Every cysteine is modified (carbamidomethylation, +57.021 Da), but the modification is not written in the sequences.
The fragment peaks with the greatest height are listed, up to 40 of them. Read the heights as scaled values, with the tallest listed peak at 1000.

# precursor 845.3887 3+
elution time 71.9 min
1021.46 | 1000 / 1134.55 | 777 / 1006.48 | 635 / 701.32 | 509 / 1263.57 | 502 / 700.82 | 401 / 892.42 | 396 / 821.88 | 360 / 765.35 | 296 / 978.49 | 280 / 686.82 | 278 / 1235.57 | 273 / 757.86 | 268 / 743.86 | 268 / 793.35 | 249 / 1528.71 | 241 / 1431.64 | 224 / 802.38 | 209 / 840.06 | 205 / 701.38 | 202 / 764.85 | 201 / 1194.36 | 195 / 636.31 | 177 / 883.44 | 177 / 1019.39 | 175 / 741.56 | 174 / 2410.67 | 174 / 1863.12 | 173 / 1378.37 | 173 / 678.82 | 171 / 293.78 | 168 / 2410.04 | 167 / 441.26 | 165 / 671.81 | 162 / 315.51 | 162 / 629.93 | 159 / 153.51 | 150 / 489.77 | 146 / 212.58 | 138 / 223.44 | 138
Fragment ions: [(1021.46, "y(8)"), (1134.55, "y(9)"), (1006.48, "b(9)"), (701.32, "b(12)^2+ M+1"), (1263.57, "b(11)"), (700.82, "b(12)^2+"), (892.42, "y(7)"), (821.88, "b(14)^2+"), (765.35, "y(12)^2+ M+1"), (978.49, "a(9)"), (1235.57, "a(11)"), (793.35, "y(6)"), (1528.71, "y(12)"), (1431.64, "y(11)"), (701.38, "b(6)"), (764.85, "y(12)^2+"), (636.31, "y(10)^2+"), (441.26, "b(4)")]
Assignment: GRINPYMSSPCHIEVCLSERE (strong)
PTMs: only the fixed ones | Monoisotopic mass: 2533.1512 Da | Mass error: -2.7 ppm | Explained intensity: 63% | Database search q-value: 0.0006 | Source protein: Large ribosomal subunit protein uL22 (LOC113503318, A0A7E5WJV7) | Position in protein: 134-154 | Measured neutral mass: 2533.144 Da | Peptide ends: one end was not made by the enzyme

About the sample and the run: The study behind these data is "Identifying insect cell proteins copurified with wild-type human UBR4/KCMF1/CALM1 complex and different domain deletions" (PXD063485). Sample species: Trichoplusia ni. Enzymatic digestion was performed using Asp-N. Spectra from Orbitrap Exploris 480, fragmentation method HCD.